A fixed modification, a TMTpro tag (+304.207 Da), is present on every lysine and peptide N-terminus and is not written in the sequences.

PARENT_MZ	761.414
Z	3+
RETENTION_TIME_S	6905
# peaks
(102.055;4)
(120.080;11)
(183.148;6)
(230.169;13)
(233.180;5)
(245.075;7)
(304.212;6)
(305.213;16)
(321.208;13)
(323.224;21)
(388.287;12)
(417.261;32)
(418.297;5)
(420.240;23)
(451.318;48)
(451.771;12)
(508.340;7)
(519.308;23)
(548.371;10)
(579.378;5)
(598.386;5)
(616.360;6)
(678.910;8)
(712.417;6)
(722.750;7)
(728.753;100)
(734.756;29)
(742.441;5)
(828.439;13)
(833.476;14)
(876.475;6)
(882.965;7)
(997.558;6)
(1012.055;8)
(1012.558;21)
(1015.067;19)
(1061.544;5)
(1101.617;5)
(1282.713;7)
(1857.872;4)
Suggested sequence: DVPPDILLDS(ph)PERK
Posterior probability: 99%
Mods: phosphorylation on S10 | Theoretical neutral mass: 2281.2216 Da | Observed mass: 2281.220 Da | Stretches of unproven order: P4-D5, I6-D9, P11-E12
Peak labels: prec-H3PO4+++ 728.753, y1 451.318, y4++ 417.261, b2 519.308, b1 420.240, tag ion 305.213, y12-H3PO4++ 833.476, b5 828.439, y5-H3PO4++ 451.771, y9-H3PO4++ 678.910, b9 1282.713, b3 616.360, y2++ 304.212, E immonium 102.055

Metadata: Protease for the digest: trypsin. Fragmentation by HCD.